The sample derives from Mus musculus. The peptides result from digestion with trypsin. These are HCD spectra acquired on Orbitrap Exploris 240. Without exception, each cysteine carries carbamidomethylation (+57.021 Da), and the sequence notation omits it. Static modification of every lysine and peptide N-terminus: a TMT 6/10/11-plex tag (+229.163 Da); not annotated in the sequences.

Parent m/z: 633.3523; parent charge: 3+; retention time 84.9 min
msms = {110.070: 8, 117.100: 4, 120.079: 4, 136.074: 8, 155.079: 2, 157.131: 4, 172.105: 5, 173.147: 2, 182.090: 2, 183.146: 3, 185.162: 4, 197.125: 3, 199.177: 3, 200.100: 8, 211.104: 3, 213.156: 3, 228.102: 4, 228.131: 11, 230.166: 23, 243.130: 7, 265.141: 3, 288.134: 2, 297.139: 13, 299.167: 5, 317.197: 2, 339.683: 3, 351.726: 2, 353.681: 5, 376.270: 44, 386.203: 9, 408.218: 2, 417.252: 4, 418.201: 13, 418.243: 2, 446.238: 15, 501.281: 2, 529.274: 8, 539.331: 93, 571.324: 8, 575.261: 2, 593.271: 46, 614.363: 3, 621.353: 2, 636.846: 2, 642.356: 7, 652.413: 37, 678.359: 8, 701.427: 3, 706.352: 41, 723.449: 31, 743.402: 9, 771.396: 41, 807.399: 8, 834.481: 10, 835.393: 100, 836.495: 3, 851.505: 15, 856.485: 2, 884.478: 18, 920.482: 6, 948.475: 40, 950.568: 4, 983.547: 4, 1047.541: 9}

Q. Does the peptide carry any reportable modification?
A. Yes, the peptide has oxidation on M3.

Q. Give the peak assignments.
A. 835.39 b5, 539.33 y2, 593.27 b3, 376.27 y1, 771.40 b5-CH4SO, 706.35 b4, 948.48 b6, 652.41 y3, 723.45 y4, 230.17 cleaved tag, 884.48 b6-CH4SO, 446.24 b2, 851.51 y5, 228.13 internal-VQ, 834.48 y5-NH3, 1047.54 b7, 136.07 imm(Y), 807.40 a5, 200.10 internal-QA, 529.27 b3-CH4SO, 678.36 a4, 642.36 b4-CH4SO, 243.13 internal-LE, 920.48 a6, 172.11 internal-QA-CO, 299.17 internal-VQA, 185.16 internal-IV-CO, 950.57 y6, 983.55 b7-CH4SO, 213.16 internal-IV, 575.26 b3-H2O, 317.20 b1, 418.24 a2

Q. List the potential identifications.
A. SEM[Oxidation]LEIVQAIYK
Estimated confidence: 0.99

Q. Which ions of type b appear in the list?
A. b1, b2, b3, b4, b5, b6 and b7.

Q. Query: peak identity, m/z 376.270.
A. m/z 376.270 is due to y1, that is, the last residue (K), charge 1+.

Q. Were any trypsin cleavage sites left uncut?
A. None were missed.